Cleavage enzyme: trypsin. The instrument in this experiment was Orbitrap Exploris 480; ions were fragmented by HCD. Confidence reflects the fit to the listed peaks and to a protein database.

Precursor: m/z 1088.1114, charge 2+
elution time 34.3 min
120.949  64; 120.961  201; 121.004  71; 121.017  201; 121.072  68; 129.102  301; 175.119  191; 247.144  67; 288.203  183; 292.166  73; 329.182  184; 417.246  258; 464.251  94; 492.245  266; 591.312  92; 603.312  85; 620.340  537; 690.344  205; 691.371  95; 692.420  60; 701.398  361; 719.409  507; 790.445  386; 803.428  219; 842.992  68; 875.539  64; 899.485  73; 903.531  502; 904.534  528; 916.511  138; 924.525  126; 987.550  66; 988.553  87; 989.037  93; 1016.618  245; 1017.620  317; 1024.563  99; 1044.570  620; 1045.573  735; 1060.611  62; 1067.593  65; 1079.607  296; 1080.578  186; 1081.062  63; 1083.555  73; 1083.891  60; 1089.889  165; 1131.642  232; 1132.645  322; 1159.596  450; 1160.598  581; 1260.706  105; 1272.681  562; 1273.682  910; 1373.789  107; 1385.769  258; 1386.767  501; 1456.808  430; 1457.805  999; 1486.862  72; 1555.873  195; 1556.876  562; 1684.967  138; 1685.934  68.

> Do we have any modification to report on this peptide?
None.

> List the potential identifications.
* KAEYKVAILDGAILSADEIR	0.99

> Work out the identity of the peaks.
1045.573: y10+i
1044.570: y10
1160.598: y11+i
1272.681: y12
620.340: b5
904.534: b8+i
719.409: b6
903.531: b8
1159.596: y11
1456.808: y14
790.445: b7
701.398: b6-H2O
1132.645: b10+i
492.245: b4
417.246: y3
1385.769: y13
1016.618: b9
1131.642: b10
803.428: y7
690.344: y6
1555.873: y15
175.119: y1
329.182: b3
288.203: y2
916.511: y8
464.251: a4
603.312: y5
899.485: y8-NH3
292.166: internal YK
987.550: y9
875.539: a8

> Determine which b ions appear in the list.
b3, b4, b5, b6, b7, b8, b9 and b10.

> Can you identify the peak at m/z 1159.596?
m/z 1159.596 is labelled y11, which refers to the last 11 residues (DGAILSADEIR), charge 1+.

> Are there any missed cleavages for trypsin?
2 found, after K1 and K5.